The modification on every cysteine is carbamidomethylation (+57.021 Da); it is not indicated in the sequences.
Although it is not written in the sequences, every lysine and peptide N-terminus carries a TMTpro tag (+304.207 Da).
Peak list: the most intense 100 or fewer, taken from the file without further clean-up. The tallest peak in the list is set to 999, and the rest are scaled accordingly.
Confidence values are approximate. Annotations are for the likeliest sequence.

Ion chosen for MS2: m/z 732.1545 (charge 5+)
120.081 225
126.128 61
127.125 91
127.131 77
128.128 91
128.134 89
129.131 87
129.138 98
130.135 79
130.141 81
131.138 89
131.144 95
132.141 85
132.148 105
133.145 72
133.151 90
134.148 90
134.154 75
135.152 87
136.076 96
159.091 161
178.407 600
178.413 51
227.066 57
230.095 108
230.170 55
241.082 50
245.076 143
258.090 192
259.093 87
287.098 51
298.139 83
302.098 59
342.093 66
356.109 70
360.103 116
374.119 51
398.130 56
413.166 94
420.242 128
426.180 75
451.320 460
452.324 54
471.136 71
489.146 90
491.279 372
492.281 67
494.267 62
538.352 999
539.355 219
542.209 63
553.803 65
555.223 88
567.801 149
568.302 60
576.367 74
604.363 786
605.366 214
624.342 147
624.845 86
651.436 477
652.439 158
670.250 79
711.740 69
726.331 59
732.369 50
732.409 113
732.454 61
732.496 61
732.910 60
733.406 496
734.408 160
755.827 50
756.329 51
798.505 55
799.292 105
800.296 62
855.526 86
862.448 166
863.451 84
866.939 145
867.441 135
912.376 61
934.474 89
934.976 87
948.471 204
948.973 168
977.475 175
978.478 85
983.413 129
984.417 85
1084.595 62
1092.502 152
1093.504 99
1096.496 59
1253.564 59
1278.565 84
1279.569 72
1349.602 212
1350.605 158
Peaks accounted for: immonium F = 120.081, reporter = 126.128, reporter = 127.125, reporter = 127.131, reporter = 128.128, reporter = 128.134, reporter = 129.131, reporter = 129.138, reporter = 130.135, reporter = 130.141, reporter = 131.138, reporter = 131.144, reporter = 132.141, reporter = 132.148, reporter = 133.145, reporter = 133.151, reporter = 134.148, reporter = 134.154, reporter = 135.152, ED-H2O internal = 227.066, PC-CO internal = 230.095, EE-H2O internal = 241.082, ED internal = 245.076, PC internal = 258.090, EE internal = 259.093, DNG internal = 287.098, PAE internal = 298.139, DEG internal = 302.098, EDD-H2O internal = 342.093, EED-H2O internal = 356.109, EDD internal = 360.103, EED internal = 374.119, PAED internal = 413.166, b1 = 420.242, APCP internal = 426.180, y1 = 451.320, y1 13C = 452.324, EEDD internal = 489.146, b2 = 491.279, b2 13C = 492.281, y2 = 538.352, y2 13C = 539.355, PAEDE internal = 542.209, PCPAE internal = 555.223, a3 = 576.367, b3 = 604.363, b3 13C = 605.366, y3 = 651.436, y3 13C = 652.439, PCPAED internal = 670.250, y4 = 798.505, y5 = 855.526, b5 = 862.448, b5 13C = 863.451, b6 = 977.475, b6 13C = 978.478, y7 = 1084.595, b7 = 1092.502, b7 13C = 1093.504, b9 = 1278.565, b9 13C = 1279.569, b10 = 1349.602, b10 13C = 1350.605
Leading candidate: DAIEEDDEGAPCPAEDELALQDNGFLSK
Confidence: 99%
Other candidates: none
Monoisotopic mass: 3655.7333 Da
Backbone bonds with an ion: 14 of 27
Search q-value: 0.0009
Measured neutral mass: 3655.736 Da

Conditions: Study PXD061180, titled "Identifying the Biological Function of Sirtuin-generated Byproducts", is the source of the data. The sample is from Homo sapiens. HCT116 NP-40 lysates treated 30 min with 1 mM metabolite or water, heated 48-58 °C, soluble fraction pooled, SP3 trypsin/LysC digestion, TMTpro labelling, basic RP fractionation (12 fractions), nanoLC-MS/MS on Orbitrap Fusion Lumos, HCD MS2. Sample conditions: strain: HCT116; material: cell lysate; extract: soluble fraction after 48-58 °C heat gradient; multiplexed treatments: water control, O-acetyl-ADP-ribose, ADP-ribose, nicotinamide, NAD, AMP (1 mM each). Digestion enzyme: trypsin. MS/MS on Orbitrap Fusion Lumos, fragmentation by HCD.